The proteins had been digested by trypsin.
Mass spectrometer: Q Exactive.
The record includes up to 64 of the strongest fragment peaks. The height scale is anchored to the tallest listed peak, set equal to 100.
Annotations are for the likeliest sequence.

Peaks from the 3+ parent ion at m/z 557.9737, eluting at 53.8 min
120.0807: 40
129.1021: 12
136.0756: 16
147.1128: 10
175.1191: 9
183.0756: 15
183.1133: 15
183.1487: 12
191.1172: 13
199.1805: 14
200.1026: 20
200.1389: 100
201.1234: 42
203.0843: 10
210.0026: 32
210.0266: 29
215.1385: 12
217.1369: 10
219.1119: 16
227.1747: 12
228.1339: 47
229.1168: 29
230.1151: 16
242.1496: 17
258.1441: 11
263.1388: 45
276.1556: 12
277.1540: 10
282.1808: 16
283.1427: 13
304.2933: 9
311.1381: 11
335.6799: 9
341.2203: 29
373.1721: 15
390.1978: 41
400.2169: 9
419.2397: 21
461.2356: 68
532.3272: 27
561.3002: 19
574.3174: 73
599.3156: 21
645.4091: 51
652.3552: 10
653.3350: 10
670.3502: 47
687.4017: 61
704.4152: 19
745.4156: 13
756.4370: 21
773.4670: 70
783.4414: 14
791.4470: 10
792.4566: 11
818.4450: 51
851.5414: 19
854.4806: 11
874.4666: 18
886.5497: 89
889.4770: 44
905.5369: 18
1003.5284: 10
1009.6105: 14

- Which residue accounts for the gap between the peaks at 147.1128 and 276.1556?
  The gap equals 129.0428 and corresponds to glutamate (E), which has a residue mass of 129.0426.

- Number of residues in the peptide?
  The peptide is 17 residues long.

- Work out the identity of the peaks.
  y(1) (147.1128), y(2) (276.1556), y(3) (390.1978), y(4) (461.2356), y(5) (574.3174), y(6) (687.4017), y(7) (818.4450), y(8) (889.4770), b(2) (200.1026), b(7) (599.3156), b(8) (670.3502), b(9) (783.4414), b(10) (854.4806), y(1)-H2O (129.1021), y(2)-H2O (258.1441), y(3)-NH3 (373.1721), b(2)-NH3 (183.0756), internal-SAA (230.1151), internal-AAV (242.1496)

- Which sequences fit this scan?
  AQSAAVAALAMLLANEK
ID confidence: 0.99
Next best: none

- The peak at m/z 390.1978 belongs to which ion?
  m/z: 390.1978 | Ion: y(3) | Description: the last 3 residues (NEK), charge 1+

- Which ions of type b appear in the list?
  b2, b7, b8, b9 and b10.

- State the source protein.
  Tetratricopeptide repeat-containing protein (TGGT1_249480, S7WGE6), residues 1047 to 1063.